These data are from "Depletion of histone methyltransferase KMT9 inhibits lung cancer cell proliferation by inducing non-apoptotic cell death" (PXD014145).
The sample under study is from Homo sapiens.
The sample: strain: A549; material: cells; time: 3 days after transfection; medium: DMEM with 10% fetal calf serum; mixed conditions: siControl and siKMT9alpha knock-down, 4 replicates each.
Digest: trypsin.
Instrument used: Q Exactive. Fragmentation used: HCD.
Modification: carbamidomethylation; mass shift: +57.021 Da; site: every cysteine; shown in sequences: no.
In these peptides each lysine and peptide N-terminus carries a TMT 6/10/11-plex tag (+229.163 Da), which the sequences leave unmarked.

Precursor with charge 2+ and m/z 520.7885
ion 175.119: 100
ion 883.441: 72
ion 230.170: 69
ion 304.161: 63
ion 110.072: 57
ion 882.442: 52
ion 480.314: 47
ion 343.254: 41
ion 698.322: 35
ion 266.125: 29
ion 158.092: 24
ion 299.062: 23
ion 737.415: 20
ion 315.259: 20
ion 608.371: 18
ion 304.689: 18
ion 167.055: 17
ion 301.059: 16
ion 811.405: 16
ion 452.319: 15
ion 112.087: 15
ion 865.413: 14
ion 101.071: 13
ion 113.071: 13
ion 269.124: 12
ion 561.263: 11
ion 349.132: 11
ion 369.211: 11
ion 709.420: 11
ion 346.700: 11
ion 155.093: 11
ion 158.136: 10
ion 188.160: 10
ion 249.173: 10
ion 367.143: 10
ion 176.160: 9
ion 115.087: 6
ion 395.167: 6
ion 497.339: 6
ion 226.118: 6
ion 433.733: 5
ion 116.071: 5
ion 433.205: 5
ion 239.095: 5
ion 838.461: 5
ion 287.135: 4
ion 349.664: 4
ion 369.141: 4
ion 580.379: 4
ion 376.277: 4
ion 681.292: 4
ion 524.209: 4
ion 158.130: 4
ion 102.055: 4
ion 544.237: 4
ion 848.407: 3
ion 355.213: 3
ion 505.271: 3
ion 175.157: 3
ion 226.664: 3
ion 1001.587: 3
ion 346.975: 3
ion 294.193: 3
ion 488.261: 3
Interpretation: IHADAER (45%)
Labelled peaks: imm(E) 102.055, imm(H) 110.072, imm(R-NH3) 112.087, y1-NH3 158.092, y1 175.119, cleaved tag 230.170, y2-NH3 287.135, y2 304.161, a1 315.259, b1 343.254, y6++ 349.664, b5++ 369.211, internal-HADA 395.167, b6++ 433.733, a2 452.319, b2 480.314, y5-NH3 544.237, y5 561.263, y6-NH3 681.292, y6 698.322, a5 709.420, b5 737.415